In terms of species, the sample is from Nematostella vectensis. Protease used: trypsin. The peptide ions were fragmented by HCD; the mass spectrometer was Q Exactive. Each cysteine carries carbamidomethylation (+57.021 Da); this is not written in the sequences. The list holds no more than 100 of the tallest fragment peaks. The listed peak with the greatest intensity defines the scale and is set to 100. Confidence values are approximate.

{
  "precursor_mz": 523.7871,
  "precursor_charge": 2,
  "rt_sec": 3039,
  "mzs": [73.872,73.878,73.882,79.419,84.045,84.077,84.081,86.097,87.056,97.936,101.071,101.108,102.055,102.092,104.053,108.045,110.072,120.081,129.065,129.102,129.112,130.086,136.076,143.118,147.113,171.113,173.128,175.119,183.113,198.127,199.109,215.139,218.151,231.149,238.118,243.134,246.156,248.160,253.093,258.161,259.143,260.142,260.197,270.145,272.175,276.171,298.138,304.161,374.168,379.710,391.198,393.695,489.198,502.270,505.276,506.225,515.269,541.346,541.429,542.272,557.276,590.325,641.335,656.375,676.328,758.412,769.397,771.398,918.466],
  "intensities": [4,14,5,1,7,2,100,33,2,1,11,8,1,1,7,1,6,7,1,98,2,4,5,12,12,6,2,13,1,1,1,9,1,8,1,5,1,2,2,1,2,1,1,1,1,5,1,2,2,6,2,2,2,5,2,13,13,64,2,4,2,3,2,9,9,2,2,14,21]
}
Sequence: KFDDPVVAR (prob. 0.99)
Monoisotopic mass: 1045.5556 Da
Share of listed intensity explained: 47%
Backbone bonds with an ion: 6 of 8
Protein: Uncharacterized protein (NEMVEDRAFT_v1g189485, A7SG65)
Observed mass: 1045.560 Da
Stretches of unproven order: P5-V7
Interpreted peaks: 84.081 = immonium K-NH3, 541.346 = y5, 918.466 = y8, 771.398 = y7, 515.269 = parent-NH3(2+), 175.119 = y1, 506.225 = b4, 656.375 = y6, 101.108 = a1, 120.081 = immonium F, 276.171 = b2, 129.112 = immonium R, 489.198 = b4-NH3, 259.143 = b2-NH3, 391.198 = b3, 374.168 = b3-NH3, 246.156 = y2, 258.161 = b2-H2O